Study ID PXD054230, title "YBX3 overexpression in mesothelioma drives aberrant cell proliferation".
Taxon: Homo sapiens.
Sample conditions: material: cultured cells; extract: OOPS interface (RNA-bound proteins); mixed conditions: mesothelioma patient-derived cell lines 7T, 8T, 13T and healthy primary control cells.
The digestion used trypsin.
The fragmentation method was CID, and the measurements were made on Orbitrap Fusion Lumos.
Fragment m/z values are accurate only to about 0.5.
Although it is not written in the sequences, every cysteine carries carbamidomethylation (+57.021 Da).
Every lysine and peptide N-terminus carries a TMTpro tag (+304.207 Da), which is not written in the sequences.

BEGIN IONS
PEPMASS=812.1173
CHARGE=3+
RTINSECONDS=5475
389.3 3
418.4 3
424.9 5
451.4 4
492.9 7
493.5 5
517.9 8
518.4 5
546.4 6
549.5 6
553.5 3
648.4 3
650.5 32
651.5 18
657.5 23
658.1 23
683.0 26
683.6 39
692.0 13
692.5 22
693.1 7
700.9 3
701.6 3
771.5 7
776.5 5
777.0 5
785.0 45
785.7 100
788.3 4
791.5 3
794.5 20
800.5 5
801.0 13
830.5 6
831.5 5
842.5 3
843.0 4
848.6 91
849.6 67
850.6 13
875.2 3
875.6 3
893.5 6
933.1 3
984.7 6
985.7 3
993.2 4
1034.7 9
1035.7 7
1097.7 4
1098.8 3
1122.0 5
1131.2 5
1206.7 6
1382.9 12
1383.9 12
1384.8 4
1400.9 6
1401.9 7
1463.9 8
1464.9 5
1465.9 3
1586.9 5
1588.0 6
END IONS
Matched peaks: 424.9 is y8(2+) | 517.9 is y9(2+) | 546.4 is b2 | 553.5 is y5 | 648.4 is b9-H2O(2+) | 650.5 is y6 | 651.5 is y6 13C | 657.5 is b9(2+) | 692.0 is b10-H2O(2+) | 771.5 is b4 | 785.0 is b11-H2O(2+) | 830.5 is y8-H2O | 842.5 is b12(2+) | 848.6 is y8 | 984.7 is b6 | 985.7 is b6 13C | 1034.7 is y9 | 1035.7 is y9 13C | 1097.7 is b7 | 1382.9 is b10-H2O | 1383.9 is b10-NH3 | 1384.8 is b10-NH3 13C | 1400.9 is b10 | 1586.9 is b11 | 1588.0 is b11 13C
Ranked matches:
#1 QLPQNVLDTSWPTPPPALR: 99%
Chemical formula: C105[13C]7H177N27[15N]2O31 | Theoretical neutral mass: 2433.3341 Da | Explained intensity: 42% | Source protein: Unconventional myosin-Ic (MYO1C, O00159) | Protein positions: 823-841 | Organism: Homo sapiens